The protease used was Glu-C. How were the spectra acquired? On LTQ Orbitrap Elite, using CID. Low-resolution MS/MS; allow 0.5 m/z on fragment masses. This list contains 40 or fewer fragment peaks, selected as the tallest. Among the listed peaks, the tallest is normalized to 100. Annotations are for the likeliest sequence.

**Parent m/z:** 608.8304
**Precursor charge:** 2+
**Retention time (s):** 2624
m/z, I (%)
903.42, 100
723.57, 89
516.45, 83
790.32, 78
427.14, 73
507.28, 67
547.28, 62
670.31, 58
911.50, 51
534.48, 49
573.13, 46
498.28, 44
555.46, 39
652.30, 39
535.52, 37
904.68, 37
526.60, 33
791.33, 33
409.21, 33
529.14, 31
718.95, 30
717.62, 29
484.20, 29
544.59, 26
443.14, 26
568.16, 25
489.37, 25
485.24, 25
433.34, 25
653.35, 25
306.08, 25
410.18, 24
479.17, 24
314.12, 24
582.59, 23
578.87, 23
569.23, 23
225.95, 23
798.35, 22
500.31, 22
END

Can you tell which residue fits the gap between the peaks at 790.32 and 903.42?
It works out to 113.10, which fits leucine or isoleucine (L/I) (residue mass 113.08).

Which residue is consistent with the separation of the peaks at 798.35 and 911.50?
Gap 113.15: leucine or isoleucine (L/I), residue mass 113.08.

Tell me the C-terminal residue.
E, that is, glutamate.

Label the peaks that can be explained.
306.08 is y3 +TGE, 547.28 is y5 +QL, 790.32 is y7 +KD, 903.42 is y8 +L, 516.45 is y9^2+ +K, 314.12 is b3 +ANK, 427.14 is b4 +L, 670.31 is b6 +KD, 798.35 is b7 +Q, 911.50 is b8 +L, 443.14 is y8-H2O^2+, 409.21 is b4-H2O, 652.30 is b6-H2O, 791.33 is y7 M+1

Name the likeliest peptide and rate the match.
ANKLKDQLTGE
Match confidence: 0.99

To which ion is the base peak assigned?
The peak at m/z 903.42 is the ion y8, which here means the last 8 residues (LKDQLTGE), charge 1+.

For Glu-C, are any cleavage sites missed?
Zero missed sites.

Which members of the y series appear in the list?
y3, y5, y7, y8 and y9.